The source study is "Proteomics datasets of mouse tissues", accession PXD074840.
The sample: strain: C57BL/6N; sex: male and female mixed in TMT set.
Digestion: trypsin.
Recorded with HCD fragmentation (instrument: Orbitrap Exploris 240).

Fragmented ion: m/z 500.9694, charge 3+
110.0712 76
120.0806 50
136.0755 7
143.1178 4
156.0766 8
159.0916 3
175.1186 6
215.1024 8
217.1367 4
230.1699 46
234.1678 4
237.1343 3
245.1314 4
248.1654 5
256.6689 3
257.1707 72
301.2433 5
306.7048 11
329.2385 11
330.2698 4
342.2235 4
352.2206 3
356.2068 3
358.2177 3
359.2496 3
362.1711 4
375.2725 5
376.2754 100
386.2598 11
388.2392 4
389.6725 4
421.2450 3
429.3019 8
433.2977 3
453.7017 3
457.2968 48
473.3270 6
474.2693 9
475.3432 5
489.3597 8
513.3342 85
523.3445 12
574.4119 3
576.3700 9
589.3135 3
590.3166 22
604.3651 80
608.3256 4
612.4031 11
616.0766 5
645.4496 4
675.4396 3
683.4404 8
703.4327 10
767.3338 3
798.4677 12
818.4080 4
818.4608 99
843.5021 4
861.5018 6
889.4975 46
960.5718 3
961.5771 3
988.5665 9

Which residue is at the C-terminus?
K, that is, lysine.

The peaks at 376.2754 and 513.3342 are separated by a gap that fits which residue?
It works out to 137.0588, which fits histidine (H) (residue mass 137.0589).

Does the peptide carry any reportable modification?
Reportable modification: yes; a TMT 6/10/11-plex tag on the N-terminus and a TMT 6/10/11-plex tag on K10.

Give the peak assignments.
- y1, 376.2754
- y2, 513.3342
- y2^2, 257.1707
- y3, 612.4031
- y3^2, 306.7048
- y4, 683.4404
- y4^2, 342.2235
- y5, 798.4677
- b1, 329.2385
- b2, 386.2598
- b3, 457.2968
- b4, 604.3651
- b5, 703.4327
- b6, 818.4608
- b7, 889.4975
- b8, 988.5665
- y1-NH3, 359.2496
- a1, 301.2433
- a3, 429.3019
- a4, 576.3700
- a5, 675.4396
- a7, 861.5018
- a8, 960.5718
- internal-VD, 215.1024
- internal-VH, 237.1343
- internal-FVD, 362.1711
- immonium H, 110.0712
- immonium F, 120.0806
- whole tag, 230.1699
- a8+i, 961.5771

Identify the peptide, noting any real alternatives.
[+229.1629]-VGAFVDAVHK[+229.1629]
Confidence in the match: 0.99

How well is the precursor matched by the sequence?
Calculated m/z 500.9695 implies an error of -0.1 ppm.

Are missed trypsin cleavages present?
Missed sites: 0.